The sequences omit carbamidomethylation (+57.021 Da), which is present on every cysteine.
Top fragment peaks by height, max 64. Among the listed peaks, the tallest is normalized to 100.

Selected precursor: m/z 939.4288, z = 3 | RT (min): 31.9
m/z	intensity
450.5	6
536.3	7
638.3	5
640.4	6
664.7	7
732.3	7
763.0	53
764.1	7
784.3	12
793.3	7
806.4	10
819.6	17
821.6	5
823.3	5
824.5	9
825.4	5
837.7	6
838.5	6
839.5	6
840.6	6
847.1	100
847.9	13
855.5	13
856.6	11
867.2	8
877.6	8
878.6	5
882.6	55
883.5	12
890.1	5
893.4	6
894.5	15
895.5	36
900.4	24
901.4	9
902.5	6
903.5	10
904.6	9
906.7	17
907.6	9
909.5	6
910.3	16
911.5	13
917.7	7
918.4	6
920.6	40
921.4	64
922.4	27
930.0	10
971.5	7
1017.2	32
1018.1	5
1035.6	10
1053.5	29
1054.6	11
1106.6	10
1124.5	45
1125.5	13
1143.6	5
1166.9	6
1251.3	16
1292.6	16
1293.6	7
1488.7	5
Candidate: DAEPAGDQPTAAPAPVQGGDAPAEGGEGQR [0.90]
Modifications: none; Molecular formula: C115H178N36O47; Error: +0.0 ppm; From protein: Anticodon-binding domain-containing protein (CHLRE_07g351300v5, A0A2K3DLB8); Location: 30-59
Peak annotations: 732.3 is y7+, 900.4 is y9+, 971.5 is y10+, 1143.6 is y12+, 763.0 is y16++, 847.1 is y18++, 882.6 is y19++, 1017.2 is y22++, 1166.9 is y25++, 1251.3 is y27++, 784.3 is b8+, 1053.5 is b11+, 1124.5 is b12+, 1292.6 is b14+, 1488.7 is b16+, 638.3 is b7-H2O+, 1106.6 is b12-H2O+, 901.4 is y9+ M+1, 1054.6 is b11+ M+1, 1293.6 is b14+ M+1

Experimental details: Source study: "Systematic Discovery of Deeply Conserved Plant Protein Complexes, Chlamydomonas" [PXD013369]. Species sampled: Chlamydomonas reinhardtii. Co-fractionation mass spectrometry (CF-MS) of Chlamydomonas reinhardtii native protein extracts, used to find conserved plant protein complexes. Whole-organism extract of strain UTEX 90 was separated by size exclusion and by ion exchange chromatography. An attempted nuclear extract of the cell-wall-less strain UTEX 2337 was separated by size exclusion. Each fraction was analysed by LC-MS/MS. Sample details: run type: fraction series; material: whole cells; fraction: 50. Proteins were cut into peptides with trypsin. Fragmentation: CID. The fragment scans are low resolution (about ±0.5 m/z).